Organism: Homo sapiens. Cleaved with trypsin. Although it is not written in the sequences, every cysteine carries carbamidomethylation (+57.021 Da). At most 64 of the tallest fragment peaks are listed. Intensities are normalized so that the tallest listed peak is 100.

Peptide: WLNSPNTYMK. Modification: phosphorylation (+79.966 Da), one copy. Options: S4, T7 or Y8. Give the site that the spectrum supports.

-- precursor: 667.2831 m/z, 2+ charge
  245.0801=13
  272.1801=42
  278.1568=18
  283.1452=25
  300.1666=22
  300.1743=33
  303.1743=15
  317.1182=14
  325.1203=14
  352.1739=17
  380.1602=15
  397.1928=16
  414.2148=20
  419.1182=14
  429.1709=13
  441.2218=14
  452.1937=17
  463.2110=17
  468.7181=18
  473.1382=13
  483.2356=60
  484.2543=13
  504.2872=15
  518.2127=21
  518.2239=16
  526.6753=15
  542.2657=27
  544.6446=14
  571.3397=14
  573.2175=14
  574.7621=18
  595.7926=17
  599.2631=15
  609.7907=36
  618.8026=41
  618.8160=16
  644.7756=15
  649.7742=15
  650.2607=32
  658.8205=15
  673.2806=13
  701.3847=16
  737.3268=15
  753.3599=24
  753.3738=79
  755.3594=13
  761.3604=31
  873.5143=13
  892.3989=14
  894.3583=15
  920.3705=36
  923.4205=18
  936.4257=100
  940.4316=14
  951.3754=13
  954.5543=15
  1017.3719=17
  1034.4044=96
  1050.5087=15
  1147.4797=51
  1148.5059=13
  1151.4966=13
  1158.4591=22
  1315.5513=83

The answer is S4, corresponding to WLNS[Phospho]PNTYMK. Agreement with y4 at 542.2657 and y6 at 753.3599 is found for S4 but not for T7. The ion evidence from y3 at 441.2218, y4 at 542.2657 and y6 at 753.3599 matches a modified S4 and not a modification on Y8.

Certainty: confident, 99%
Peak annotations:
a2	272.1801
y2	278.1568
b2	300.1743
b3-NH3	397.1928
b3	414.2148
y3	441.2218
y8-H3PO4++	468.7181
b4-H3PO4	483.2356
y4	542.2657
y6	753.3599
y7	920.3705
y8-H3PO4	936.4257
y8-NH3	1017.3719
y8	1034.4044
y9	1147.4797